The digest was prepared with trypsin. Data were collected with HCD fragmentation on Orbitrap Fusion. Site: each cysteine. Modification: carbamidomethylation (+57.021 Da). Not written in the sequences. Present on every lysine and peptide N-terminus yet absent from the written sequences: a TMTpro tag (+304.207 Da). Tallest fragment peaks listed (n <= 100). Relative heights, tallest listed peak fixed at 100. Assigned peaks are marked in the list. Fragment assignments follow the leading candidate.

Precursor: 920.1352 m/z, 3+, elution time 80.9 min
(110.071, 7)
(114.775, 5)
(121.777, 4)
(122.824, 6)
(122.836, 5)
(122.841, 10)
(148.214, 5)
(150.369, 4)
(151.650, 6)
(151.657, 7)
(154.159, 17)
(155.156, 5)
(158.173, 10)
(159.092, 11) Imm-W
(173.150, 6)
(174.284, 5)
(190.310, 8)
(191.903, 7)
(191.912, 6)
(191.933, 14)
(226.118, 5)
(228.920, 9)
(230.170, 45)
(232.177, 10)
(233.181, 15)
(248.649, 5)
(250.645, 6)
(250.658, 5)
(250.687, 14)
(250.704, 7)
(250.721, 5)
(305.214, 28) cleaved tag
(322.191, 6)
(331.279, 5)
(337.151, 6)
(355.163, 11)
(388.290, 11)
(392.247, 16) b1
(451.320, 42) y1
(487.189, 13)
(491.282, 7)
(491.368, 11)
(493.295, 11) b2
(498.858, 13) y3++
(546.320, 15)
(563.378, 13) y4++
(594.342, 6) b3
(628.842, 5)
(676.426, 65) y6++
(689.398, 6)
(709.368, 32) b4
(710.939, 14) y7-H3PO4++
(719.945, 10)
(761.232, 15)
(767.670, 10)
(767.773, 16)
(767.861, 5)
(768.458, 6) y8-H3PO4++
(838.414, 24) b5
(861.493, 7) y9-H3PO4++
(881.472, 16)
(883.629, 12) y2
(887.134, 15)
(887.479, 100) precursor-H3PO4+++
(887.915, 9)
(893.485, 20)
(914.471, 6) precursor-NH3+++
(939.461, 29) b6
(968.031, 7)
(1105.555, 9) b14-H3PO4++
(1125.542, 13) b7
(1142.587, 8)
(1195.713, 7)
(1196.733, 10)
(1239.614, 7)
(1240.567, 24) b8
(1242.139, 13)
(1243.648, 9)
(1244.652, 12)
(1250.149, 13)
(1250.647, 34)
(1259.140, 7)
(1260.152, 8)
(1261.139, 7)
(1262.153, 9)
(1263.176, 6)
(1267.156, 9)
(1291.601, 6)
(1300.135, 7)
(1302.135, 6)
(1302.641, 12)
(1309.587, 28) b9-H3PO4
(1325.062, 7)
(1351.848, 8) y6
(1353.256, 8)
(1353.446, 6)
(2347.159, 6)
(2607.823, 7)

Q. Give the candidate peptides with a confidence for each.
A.
1. STTDETWDS[Phospho]PEELKK, probability 99%

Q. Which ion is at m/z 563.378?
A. What appears at m/z 563.378 is y4++, namely the last 4 residues (ELKK), charge 2+.

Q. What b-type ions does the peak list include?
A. b1, b2, b3, b4, b5, b6, b7 and b8.

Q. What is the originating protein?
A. Neuron navigator 3 (Nav3, Q80TN7), residues 933 to 947.